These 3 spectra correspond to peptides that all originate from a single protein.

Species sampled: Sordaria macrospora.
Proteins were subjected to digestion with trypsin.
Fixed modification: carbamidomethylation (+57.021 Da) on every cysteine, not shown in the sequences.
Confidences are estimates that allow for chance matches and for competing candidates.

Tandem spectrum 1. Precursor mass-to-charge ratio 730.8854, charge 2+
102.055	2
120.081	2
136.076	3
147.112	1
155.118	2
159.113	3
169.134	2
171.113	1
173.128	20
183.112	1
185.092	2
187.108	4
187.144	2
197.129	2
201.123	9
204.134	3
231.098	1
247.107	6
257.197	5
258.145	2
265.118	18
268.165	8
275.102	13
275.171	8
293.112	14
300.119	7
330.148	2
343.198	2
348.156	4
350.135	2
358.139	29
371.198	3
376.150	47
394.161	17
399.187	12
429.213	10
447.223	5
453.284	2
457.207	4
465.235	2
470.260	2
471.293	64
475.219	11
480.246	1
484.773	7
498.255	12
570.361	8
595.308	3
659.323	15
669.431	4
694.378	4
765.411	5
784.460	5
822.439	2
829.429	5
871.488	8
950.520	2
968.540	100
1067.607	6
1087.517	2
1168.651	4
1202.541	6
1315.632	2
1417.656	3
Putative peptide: EYTVPSDVVPVAGK - near certain
Identified fragments: y10 = 968.540, y5 = 471.293, b3-H2O = 376.150, TV-CO internal = 173.128, a2 = 265.118, b3 = 394.161, b2 = 293.112, b2-H2O = 275.102, PSDVV internal = 498.255, VPSD internal = 399.187, b4-H2O = 475.219, TV internal = 201.123, PVA internal = 268.165, y9 = 871.488, y3 = 275.171, y6 = 570.361, y10++ = 484.773, PSD internal = 300.119, y11 = 1067.607, y8 = 784.460, y7 = 669.431, y12 = 1168.651, y2-NH3 = 187.108, PSDVVP internal = 595.308, y2 = 204.134, immonium Y = 136.076, PS internal = 185.092, y10-H2O = 950.520, a1 = 102.055, VP-CO internal = 169.134, VP internal = 197.129, y3-NH3 = 258.145, TV-H2O internal = 183.112, VA internal = 171.113, y1 = 147.112
Further peaks fit a co-eluting peptide: VSVASTEVTIDEEGLPHYSR, 3+, precursor 730.36. Ions: y5 = 659.323, y7 = 829.429, y9 = 1087.517, y10 = 1202.541, y11 = 1315.632

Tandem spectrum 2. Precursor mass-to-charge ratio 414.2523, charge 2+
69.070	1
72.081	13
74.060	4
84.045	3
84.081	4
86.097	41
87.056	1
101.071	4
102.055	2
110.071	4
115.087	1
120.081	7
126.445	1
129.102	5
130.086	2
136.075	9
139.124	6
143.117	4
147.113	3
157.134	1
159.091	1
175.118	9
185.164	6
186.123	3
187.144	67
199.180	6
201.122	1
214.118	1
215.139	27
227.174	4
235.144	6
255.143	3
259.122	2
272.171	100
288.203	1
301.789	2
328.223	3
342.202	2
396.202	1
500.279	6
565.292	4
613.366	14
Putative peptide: TLILDPR - very likely
Identified fragments: y2 = 272.171, a2 = 187.144, immonium L/I = 86.097, b2 = 215.139, y5 = 613.366, y1 = 175.118, y4 = 500.279, LI-CO internal = 199.180, LI internal = 227.174, a1 = 74.060, b3 = 328.223, y2-NH3 = 255.143, ILD internal = 342.202

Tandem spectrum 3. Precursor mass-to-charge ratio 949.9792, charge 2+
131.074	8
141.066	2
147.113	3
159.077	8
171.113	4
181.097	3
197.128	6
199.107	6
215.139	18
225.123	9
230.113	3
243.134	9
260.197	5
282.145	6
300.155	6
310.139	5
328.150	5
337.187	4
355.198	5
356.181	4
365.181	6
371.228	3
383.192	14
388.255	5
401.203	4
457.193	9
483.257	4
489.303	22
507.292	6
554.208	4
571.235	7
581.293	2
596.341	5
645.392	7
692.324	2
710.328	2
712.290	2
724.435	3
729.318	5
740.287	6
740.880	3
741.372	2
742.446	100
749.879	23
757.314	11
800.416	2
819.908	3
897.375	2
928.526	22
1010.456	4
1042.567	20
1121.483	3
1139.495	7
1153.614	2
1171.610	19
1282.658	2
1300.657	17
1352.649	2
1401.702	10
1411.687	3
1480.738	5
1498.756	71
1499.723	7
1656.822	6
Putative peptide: EIGTPTEENWPGVTQLK - near certain
Identified fragments: y7 = 742.446, y13 = 1498.756, y13++ = 749.879, y8 = 928.526, y4 = 489.303, y9 = 1042.567, y10 = 1171.610, a2 = 215.139, y11 = 1300.657, b4-H2O = 383.192, PTEENW internal = 757.314, y12 = 1401.702, PTEE internal = 457.193, b2 = 243.134, b2-H2O = 225.123, GT internal = 159.077, y6 = 645.392, b10-H2O = 1139.495, PTEEN internal = 571.235, y15 = 1656.822, b3-H2O = 282.145, b3 = 300.155, TP internal = 199.107, PTE-H2O internal = 310.139, y13-H2O = 1480.738, PGVTQL internal = 596.341, PGVT internal = 355.198, y2 = 260.197, PTE internal = 328.150, y3 = 388.255, IG internal = 171.113, b4 = 401.203, PGVTQ internal = 483.257, y1 = 147.113, y3-NH3 = 371.228, y13-H2O++ = 740.880, y7-H2O = 724.435, TP-H2O internal = 181.097, y15-H2O++ = 819.908, TQ internal = 230.113, GT-H2O internal = 141.066, y13-NH3++ = 741.372, b6-H2O = 581.293

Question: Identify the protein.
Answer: Protein kinase domain-containing protein (SMACR_02534, A0A8S8ZQF9).

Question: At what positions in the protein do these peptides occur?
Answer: EIGTPTEENWPGVTQLK (282-298), EYTVPSDVVPVAGK (299-312), TLILDPR (333-339).

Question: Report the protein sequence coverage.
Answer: Sequence coverage: 38/406 residues, 9%.